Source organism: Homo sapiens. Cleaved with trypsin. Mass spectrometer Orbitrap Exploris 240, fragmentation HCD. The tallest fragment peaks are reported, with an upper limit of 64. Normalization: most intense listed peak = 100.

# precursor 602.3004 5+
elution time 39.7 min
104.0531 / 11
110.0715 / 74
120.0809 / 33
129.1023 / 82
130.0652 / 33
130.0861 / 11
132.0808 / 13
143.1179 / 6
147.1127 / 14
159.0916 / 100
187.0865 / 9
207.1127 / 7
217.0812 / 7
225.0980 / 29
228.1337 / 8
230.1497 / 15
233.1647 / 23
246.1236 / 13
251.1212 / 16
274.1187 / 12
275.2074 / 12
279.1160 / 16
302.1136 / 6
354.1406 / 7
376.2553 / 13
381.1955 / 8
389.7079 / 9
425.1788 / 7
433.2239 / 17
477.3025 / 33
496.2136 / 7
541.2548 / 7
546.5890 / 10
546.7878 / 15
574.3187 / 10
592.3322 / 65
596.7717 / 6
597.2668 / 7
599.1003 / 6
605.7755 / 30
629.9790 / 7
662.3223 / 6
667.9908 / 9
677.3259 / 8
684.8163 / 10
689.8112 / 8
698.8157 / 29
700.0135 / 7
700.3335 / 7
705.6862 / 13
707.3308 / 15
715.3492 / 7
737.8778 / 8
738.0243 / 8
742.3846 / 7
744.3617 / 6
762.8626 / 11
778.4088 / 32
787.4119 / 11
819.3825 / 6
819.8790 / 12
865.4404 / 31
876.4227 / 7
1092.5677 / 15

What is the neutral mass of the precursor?
3006.466 Da, where the mass equals 5 times (m/z − 1.00728).

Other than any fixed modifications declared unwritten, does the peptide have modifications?
No, none.

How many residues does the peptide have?
A total of 26 residues.

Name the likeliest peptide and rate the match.
HSEAATAQREEWKMFIGGLSWDTTKK
Match probability: 99%

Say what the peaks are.
159.0916: W immonium, 129.1023: y1-H2O, 110.0715: H immonium, 592.3322: y5, 120.0809: F immonium, 477.3025: y4, 778.4088: y6, 865.4404: y7, 605.7755: b11²⁺, 698.8157: b12²⁺, 225.0980: b2, 433.2239: y7²⁺, 251.1212: internal MF-CO, 279.1160: internal MF, 1092.5677: y10, 546.7878: y10²⁺, 230.1497: y4-H2O²⁺, 147.1127: y1, 376.2553: y3, 246.1236: internal SW-CO, 275.2074: y2, 819.8790: b14-H2O²⁺ M+1, 274.1187: internal SW, 762.8626: b13²⁺, 130.0861: y1-NH3, 104.0531: M immonium, 574.3187: y5-H2O, 389.7079: y6²⁺, 677.3259: b18³⁺, 381.1955: y6-NH3²⁺, 228.1337: internal IGG, 689.8112: b12-H2O²⁺, 541.2548: b10²⁺, 597.2668: b6, 425.1788: b4, 354.1406: b3, 496.2136: b5, 217.0812: internal SE, 742.3846: y13²⁺, 819.3825: b14-H2O²⁺, 302.1136: internal WD, 596.7717: b11-H2O²⁺

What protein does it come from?
Heterogeneous nuclear ribonucleoprotein D0 (HNRNPD, Q14103), residues 86 to 111.

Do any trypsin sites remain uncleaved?
Missed sites: 3, after R9, K13 and K25.